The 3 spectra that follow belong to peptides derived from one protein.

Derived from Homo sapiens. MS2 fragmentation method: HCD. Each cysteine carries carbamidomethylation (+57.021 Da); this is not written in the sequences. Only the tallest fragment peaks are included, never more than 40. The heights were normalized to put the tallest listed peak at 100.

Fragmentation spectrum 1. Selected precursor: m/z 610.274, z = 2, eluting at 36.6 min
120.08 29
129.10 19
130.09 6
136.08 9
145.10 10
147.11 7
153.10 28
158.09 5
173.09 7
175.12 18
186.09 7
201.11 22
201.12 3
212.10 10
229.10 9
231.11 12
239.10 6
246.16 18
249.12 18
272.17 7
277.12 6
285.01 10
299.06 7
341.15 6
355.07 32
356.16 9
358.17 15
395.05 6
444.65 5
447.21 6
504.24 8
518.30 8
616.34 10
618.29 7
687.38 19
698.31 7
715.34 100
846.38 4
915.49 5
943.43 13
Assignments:
715.34,y6
120.08,imm F
201.11,int PM-28
246.16,y2
249.12,a2
175.12,y1
358.17,y6(2+)
943.43,y8
212.10,int PN
229.10,int PM
356.16,b3-18
504.24,y4
618.29,y5
698.31,y6-17
341.15,int PNE
277.12,b2
158.09,y1-17
846.38,y7
Leading candidate: EFPMPNEEAR, 0.99

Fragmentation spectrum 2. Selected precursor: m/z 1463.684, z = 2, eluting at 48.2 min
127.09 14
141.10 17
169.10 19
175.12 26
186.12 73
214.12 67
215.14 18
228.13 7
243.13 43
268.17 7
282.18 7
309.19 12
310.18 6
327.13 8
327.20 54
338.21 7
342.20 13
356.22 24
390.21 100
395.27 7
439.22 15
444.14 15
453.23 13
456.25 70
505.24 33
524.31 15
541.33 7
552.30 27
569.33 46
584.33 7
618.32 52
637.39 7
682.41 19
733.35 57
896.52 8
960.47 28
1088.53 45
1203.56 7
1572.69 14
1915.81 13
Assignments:
390.21,y3
186.12,a2
456.25,b4
214.12,b2
733.35,y6
327.20,b3
618.32,y5
569.33,b5
1088.53,y10
243.13,int IE
505.24,y4
960.47,y8
552.30,b5-17
175.12,y1
356.22,int IEL
682.41,b6
215.14,int IE-28
439.22,b4-17
1572.69,y14-17
342.20,int VIE
309.19,b3-18
327.13,int DPN
1203.56,y11
338.21,int IEL-18
541.33,a5
228.13,int NI
310.18,b3-17
Leading candidate: NVIELLDVDPNDQEEDGANIDLDSQR, 0.99

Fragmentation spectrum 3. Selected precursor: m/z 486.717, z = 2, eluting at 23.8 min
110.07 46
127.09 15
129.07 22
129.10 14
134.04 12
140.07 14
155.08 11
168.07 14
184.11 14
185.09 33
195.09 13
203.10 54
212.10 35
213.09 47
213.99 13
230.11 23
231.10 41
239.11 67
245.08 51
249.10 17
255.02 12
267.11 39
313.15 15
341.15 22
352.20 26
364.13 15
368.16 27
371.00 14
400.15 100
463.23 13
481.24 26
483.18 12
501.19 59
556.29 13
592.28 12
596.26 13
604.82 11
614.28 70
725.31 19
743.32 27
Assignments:
400.15,y3
614.28,y5
239.11,int TH
501.19,y4
203.10,int TE-28
245.08,y2-18
213.09,int TE-18
110.07,imm H
231.10,int TE
267.11,int HE
212.10,b3-18
368.16,int THE
743.32,y6
352.20,int LTH
481.24,int ELTH
230.11,b3
129.07,b2
341.15,b4-18
725.31,y6-18
249.10,int HE-18
596.26,y5-18
483.18,y4-18
134.04,y1
Leading candidate: GATELTHED, 0.99

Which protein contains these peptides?
26S proteasome regulatory subunit 6A (PSMC3, P17980).

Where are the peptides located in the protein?
NVIELLDVDPNDQEEDGANIDLDSQR (92-117), EFPMPNEEAR (353-362), GATELTHED (411-419).

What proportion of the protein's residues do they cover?
Coverage = 45/439 residues = 10%.